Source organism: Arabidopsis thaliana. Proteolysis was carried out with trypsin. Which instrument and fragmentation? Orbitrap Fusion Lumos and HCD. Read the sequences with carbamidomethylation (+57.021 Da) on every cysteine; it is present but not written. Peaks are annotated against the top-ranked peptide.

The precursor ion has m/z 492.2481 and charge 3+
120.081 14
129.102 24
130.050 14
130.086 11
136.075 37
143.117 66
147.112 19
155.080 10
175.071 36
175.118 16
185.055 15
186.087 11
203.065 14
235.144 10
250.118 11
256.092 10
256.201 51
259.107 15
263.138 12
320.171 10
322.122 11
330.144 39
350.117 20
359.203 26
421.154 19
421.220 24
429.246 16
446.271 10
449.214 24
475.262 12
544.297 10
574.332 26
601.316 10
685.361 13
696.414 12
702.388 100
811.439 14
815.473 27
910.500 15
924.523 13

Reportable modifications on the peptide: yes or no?
No, none.

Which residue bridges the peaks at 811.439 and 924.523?
Observed difference: 113.084. Matching residue: leucine or isoleucine (L/I). Residue mass: 113.084.

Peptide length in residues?
Number of residues: 13.

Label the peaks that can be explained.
{"y1 +K": 147.112, "y4 +NGK": 446.271, "y6 +HI": 696.414, "y7 +D": 811.439, "y8 +L": 924.523, "y9++ +Y": 544.297, "y10++ +N": 601.316, "b2 +DS": 203.065, "y1-H2O": 129.102, "y1-NH3": 130.086, "y4-NH3": 429.246, "b2-H2O": 185.055, "b3-H2O": 256.092, "a2": 175.071, "immonium Y": 136.075}

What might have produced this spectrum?
DSANYLDHINGKK, 99%